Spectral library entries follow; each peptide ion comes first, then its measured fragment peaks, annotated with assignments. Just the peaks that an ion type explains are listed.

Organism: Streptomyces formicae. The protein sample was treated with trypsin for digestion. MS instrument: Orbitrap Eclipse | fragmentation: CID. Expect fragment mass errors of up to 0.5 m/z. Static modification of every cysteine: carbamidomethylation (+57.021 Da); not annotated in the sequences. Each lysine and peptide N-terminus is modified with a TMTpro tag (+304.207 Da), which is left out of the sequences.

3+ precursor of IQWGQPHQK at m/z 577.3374
1. 917.51 : 999 b5
2. 407.19 : 844 y4++
3. 562.37 : 508 y2-NH3
4. 451.30 : 434 y1
5. 640.35 : 304 b8++
6. 918.52 : 295 b5 isotope
7. 813.44 : 251 y4
8. 546.32 : 193 b2
9. 358.66 : 161 y3++
10. 563.28 : 133 y2-NH3 isotope
11. 716.43 : 122 y3
12. 561.34 : 115 y2-H2O
13. 418.27 : 113 b1
14. 732.36 : 90 b3
15. 571.26 : 90 precursor-H2O+++
16. 547.25 : 43 b2 isotope
17. 814.42 : 42 y4 isotope
How sure: secure